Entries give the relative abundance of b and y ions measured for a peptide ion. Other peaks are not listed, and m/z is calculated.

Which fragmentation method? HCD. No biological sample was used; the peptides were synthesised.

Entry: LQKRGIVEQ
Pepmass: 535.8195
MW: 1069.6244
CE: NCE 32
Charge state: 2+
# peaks
(147.076, 100) (y1)
(242.150, 35) (b2)
(276.119, 22) (y2)
(348.729, 7) (b6 2+)
(398.264, 17) (b7 2+)
(415.248, 7) (y7 2+)
(462.785, 40) (b8 2+)
(479.277, 23) (y8 2+)
(583.367, 8) (b5)
(696.452, 47) (b6)
(701.394, 13) (y6)
(795.520, 83) (b7)
(829.489, 63) (y7)
(924.562, 100) (b8)
(957.548, 10) (y8)

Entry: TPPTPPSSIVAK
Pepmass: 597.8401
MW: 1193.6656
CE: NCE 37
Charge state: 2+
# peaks
(147.113, 9) (y1)
(199.108, 37) (b2)
(218.150, 12) (y2)
(296.160, 14) (b3)
(317.218, 6) (y3)
(351.213, 5) (y7 2+)
(397.208, 5) (b4)
(399.740, 38) (y8 2+)
(430.302, 3) (y4)
(450.263, 1) (y9 2+)
(498.790, 2) (y10 2+)
(517.334, 3) (y5)
(547.316, 26) (y11 2+)
(604.366, 3) (y6)
(701.419, 22) (y7)
(765.378, 2) (b8)
(798.472, 100) (y8)
(878.462, 1) (b9)
(899.520, 9) (y9)
(996.572, 34) (y10)

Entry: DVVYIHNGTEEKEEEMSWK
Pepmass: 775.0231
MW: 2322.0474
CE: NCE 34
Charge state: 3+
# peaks
(147.113, 61) (y1)
(215.103, 100) (b2)
(314.171, 57) (b3)
(333.192, 28) (y2)
(420.224, 28) (y3)
(477.234, 9) (b4)
(551.265, 14) (y4)
(680.307, 8) (y5)
(727.377, 4) (b6)
(798.846, 16) (y13 2+)
(809.350, 14) (y6)
(867.375, 46) (y14 2+)
(923.917, 15) (y15 2+)
(938.392, 15) (y7)
(1005.449, 9) (y16 2+)
(1054.983, 9) (y17 2+)
(1066.487, 11) (y8)

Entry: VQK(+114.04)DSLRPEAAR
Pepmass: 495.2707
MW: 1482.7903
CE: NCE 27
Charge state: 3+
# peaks
(175.119, 2) (y1)
(228.134, 12) (b2)
(317.193, 1) (y3)
(350.198, 2) (y6 2+)
(406.741, 1) (y7 2+)
(450.257, 14) (y8 2+)
(470.272, 4) (b3)
(471.262, 2) (b7 2+)
(507.770, 22) (y9 2+)
(543.289, 4) (y5)
(585.299, 1) (b4)
(619.828, 2) (b10 2+)
(628.839, 100) (y10 2+)
(692.868, 38) (y11 2+)

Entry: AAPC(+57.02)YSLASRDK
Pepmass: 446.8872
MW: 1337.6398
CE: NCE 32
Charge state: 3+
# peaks
(143.081, 52) (b2)
(147.113, 9) (y1)
(253.140, 2) (y4 2+)
(262.140, 3) (y2)
(288.659, 11) (y5 2+)
(345.201, 5) (y6 2+)
(388.717, 7) (y7 2+)
(418.241, 6) (y3)
(470.248, 23) (y8 2+)
(505.273, 62) (y4)
(550.264, 70) (y9 2+)
(576.310, 100) (y5)
(598.790, 86) (y10 2+)
(634.309, 2) (y11 2+)
(689.394, 34) (y6)
(776.426, 80) (y7)
(939.489, 72) (y8)
(1099.520, 35) (y9)

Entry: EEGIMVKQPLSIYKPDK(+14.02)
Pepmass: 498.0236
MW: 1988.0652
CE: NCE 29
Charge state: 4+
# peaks
(161.128, 17) (y1)
(187.108, 2) (y3 2+)
(251.155, 1) (y4 2+)
(259.092, 5) (b2)
(332.687, 9) (y5 2+)
(358.878, 17) (y9 3+)
(373.208, 41) (y3)
(389.229, 6) (y6 2+)
(432.745, 33) (y7 2+)
(444.262, 24) (y11 3+)
(477.285, 17) (y12 3+)
(489.287, 16) (y8 2+)
(501.303, 17) (y4)
(520.965, 85) (y13 3+)
(537.813, 100) (y9 2+)
(558.660, 6) (y14 3+)
(577.667, 50) (y15 3+)
(601.843, 10) (y10 2+)
(620.682, 3) (y16 3+)
(664.366, 47) (y5)
(665.890, 38) (y11 2+)
(715.424, 14) (y12 2+)
(777.451, 11) (y6)
(780.945, 16) (y13 2+)
(864.483, 55) (y7)
(977.567, 10) (y8)
(1074.619, 21) (y9)

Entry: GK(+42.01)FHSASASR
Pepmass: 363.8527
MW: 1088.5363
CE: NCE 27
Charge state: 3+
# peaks
(175.119, 11) (y1)
(210.614, 3) (y4 2+)
(228.134, 26) (b2)
(256.634, 9) (b4 2+)
(262.151, 19) (y2)
(300.150, 7) (b5 2+)
(333.188, 32) (y3)
(335.669, 3) (b6 2+)
(358.178, 48) (y7 2+)
(375.203, 4) (b3)
(379.185, 1) (b7 2+)
(420.220, 86) (y4)
(431.712, 59) (y8 2+)
(491.257, 41) (y5)
(512.262, 7) (b4)
(516.765, 9) (y9 2+)
(578.289, 100) (y6)
(599.294, 4) (b5)
(670.331, 3) (b6)
(715.348, 5) (y7)
(757.363, 1) (b7)

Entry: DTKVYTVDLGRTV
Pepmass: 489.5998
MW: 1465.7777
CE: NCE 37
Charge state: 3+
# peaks
(118.086, 1) (y1)
(217.082, 5) (b2)
(219.134, 7) (y2)
(273.174, 4) (y5 2+)
(345.177, 9) (b3)
(354.682, 1) (b6 2+)
(375.235, 4) (y3)
(432.257, 100) (y4)
(444.245, 23) (b4)
(545.341, 66) (y5)
(607.309, 10) (b5)
(660.367, 91) (y6)
(708.356, 11) (b6)
(759.436, 7) (y7)
(860.484, 1) (y8)
(922.452, 2) (b8)